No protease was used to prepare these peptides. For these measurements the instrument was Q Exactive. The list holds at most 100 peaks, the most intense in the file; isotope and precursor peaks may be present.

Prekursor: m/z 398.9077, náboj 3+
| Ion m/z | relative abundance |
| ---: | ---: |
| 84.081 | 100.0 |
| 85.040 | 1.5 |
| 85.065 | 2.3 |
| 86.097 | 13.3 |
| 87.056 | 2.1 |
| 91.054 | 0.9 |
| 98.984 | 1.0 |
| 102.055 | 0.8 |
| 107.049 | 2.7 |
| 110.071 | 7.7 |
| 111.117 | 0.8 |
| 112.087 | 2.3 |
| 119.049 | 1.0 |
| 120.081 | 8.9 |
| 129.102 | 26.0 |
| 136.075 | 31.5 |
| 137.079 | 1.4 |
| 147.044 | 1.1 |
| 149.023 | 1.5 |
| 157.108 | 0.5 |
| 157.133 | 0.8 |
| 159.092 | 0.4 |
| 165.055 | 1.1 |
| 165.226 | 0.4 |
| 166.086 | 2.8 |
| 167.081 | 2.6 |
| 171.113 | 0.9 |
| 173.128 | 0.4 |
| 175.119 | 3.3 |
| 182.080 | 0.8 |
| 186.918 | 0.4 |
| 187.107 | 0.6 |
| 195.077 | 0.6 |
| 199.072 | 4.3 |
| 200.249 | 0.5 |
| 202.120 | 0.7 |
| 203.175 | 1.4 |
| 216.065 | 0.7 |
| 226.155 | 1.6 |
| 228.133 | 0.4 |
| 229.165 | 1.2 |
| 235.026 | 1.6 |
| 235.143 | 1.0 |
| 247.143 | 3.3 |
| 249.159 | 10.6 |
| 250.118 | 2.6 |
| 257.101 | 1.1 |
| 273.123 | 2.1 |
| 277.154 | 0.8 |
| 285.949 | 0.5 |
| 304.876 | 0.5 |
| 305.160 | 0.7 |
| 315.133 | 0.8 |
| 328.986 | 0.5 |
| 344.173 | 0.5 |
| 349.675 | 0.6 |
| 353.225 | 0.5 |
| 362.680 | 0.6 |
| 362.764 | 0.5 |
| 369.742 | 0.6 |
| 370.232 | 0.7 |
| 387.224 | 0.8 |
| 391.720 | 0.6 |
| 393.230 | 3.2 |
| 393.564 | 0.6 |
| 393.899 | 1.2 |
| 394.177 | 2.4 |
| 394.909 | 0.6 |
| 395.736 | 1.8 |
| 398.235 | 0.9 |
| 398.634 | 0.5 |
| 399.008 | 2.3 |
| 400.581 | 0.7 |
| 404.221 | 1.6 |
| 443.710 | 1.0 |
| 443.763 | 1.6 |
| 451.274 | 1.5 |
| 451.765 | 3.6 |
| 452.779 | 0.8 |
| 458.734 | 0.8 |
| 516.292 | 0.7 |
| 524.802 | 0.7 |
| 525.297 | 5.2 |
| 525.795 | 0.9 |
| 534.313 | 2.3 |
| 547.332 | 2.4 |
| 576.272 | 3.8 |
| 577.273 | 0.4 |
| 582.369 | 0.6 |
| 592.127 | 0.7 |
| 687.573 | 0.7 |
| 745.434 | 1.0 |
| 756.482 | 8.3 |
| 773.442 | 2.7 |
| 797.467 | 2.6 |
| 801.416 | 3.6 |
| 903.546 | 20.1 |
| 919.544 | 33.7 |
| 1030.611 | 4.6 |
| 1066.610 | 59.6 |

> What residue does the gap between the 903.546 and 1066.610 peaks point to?
The separation is 163.064, consistent with tyrosine (Y) at residue mass 163.063.

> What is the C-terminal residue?
Phenylalanine, F.

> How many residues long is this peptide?
Peptide length = 9 residues.

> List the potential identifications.
KYLSRPKRF 99%

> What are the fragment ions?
{"84.081": "immonium K-17", "86.097": "immonium L/I", "112.087": "immonium R-17", "120.081": "immonium F", "136.075": "immonium Y", "137.079": "immonium Y 13C", "166.086": "y1", "305.160": "y2-17", "387.224": "y6-17^2", "393.230": "parent-17^3", "393.564": "parent-17^3 13C", "395.736": "y6^2", "443.763": "y7-17^2", "524.802": "y8-18^2", "525.297": "y8-17^2", "525.795": "y8-17^2 13C", "547.332": "y4", "745.434": "b6", "773.442": "y6-17", "903.546": "y7", "1066.610": "y8"}

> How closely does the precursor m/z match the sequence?
The calculated m/z is 398.9084, so the error is -1.7 ppm.

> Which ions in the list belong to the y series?
y1, y4, y6, y7 and y8.

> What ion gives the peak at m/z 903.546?
Identity of m/z 903.546: y7 - the last 7 residues (LSRPKRF), charge 1+.

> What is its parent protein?
Motor neuron and pancreas homeobox protein 1 (MNX1, P50219), residues 264 to 272.